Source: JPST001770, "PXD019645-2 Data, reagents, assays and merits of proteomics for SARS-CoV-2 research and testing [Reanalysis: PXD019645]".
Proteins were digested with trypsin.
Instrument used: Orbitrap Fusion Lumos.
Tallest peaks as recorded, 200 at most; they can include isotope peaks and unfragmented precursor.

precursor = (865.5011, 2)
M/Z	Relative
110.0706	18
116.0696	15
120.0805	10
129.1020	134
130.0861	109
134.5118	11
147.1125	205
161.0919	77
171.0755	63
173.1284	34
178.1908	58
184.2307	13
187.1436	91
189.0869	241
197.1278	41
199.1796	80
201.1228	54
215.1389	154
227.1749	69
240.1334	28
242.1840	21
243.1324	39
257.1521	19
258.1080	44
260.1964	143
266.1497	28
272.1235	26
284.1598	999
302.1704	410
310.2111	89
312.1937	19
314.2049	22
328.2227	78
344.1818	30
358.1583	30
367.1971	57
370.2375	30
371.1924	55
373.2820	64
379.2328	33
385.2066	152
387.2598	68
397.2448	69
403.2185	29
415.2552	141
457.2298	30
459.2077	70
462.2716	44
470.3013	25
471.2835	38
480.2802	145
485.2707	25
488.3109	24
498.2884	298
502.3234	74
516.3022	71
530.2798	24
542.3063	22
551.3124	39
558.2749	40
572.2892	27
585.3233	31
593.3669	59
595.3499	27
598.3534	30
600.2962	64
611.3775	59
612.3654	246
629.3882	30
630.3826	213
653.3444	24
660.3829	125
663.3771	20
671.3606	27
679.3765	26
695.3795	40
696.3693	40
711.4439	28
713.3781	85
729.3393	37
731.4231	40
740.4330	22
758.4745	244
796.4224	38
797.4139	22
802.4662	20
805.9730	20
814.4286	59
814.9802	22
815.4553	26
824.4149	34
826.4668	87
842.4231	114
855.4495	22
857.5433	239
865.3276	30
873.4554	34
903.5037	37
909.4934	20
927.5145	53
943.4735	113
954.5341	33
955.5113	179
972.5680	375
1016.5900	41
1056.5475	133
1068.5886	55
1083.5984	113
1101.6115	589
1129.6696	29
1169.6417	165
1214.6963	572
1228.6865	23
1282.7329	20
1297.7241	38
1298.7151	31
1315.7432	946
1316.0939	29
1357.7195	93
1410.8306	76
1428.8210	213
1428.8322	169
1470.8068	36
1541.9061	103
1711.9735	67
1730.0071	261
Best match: TSLLTLEDVKQELIK, 0.99
Chemical formula: C77H136N18O26
Monoisotopic mass: 1728.9873 Da
Mass error: +0.2 ppm
Matched intensity: 71%
Bonds covered: 14 of 14
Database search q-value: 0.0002
Observed mass: 1728.988 Da
Peak annotations:
m/z 129.1020: y1-H2O
m/z 130.0861: y1-NH3
m/z 147.1125: y1
m/z 161.0919: a2
m/z 171.0755: b2-H2O
m/z 173.1284: int. SL-CO
m/z 187.1436: int. LT-CO
m/z 189.0869: b2
m/z 197.1278: int. LT-H2O
m/z 199.1796: int. LL-CO
m/z 201.1228: int. SL
m/z 215.1389: int. LT
m/z 227.1749: int. LL
m/z 242.1840: y2-H2O
m/z 243.1324: int. LE
m/z 258.1080: int. QE
m/z 260.1964: y2
m/z 284.1598: b3-H2O
m/z 302.1704: b3
m/z 310.2111: int. LLT-H2O
m/z 314.2049: int. SLL
m/z 328.2227: int. LLT
m/z 344.1818: int. TLE
m/z 358.1583: int. LED
m/z 371.1924: int. QEL
m/z 373.2820: y3
m/z 387.2598: a4
m/z 397.2448: b4-H2O
m/z 415.2552: b4
m/z 457.2298: int. LEDV
m/z 459.2077: int. TLED
m/z 485.2707: int. VKQE
m/z 488.3109: a5
m/z 498.2884: b5-H2O
m/z 502.3234: y4
m/z 516.3022: b5
m/z 542.3063: b10-NH3++
m/z 551.3124: y9++
m/z 611.3775: b6-H2O
m/z 612.3654: y5-H2O
m/z 629.3882: b6
m/z 630.3826: y5
m/z 758.4745: y6
m/z 805.9730: y14-H2O++
m/z 814.9802: y14++
m/z 855.4495: b8-H2O
m/z 857.5433: y7
m/z 873.4554: b8
m/z 972.5680: y8
m/z 1083.5984: b10-NH3
m/z 1101.6115: y9
m/z 1214.6963: y10
m/z 1228.6865: b11
m/z 1297.7241: y11-H2O
m/z 1315.7432: y11
m/z 1357.7195: b12
m/z 1410.8306: y12-H2O
m/z 1428.8322: y12
m/z 1470.8068: b13
m/z 1541.9061: y13